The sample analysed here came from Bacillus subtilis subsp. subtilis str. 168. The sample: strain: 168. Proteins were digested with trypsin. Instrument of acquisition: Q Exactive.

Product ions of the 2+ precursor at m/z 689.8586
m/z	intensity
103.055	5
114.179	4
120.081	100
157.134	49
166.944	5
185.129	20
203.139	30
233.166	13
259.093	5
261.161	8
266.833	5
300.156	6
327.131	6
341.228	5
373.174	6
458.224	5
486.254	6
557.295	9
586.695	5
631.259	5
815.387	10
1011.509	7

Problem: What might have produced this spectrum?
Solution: AIDSAVEELTFIA
Chance of being right: 99%
Alternative assignments: n/a

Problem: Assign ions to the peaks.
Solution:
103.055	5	?
114.179	4	?
120.081	100	Imm-F
157.134	49	a2
166.944	5	?
185.129	20	b2
203.139	30	y2
233.166	13	internal FI-CO
259.093	5	internal EE
261.161	8	internal FI
266.833	5	?
300.156	6	b3
327.131	6	?
341.228	5	?
373.174	6	internal DSAV
458.224	5	b5
486.254	6	?
557.295	9	b6
586.695	5	?
631.259	5	?
815.387	10	b8
1011.509	7	b10-H2O

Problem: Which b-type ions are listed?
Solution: b2, b3, b5, b6 and b8.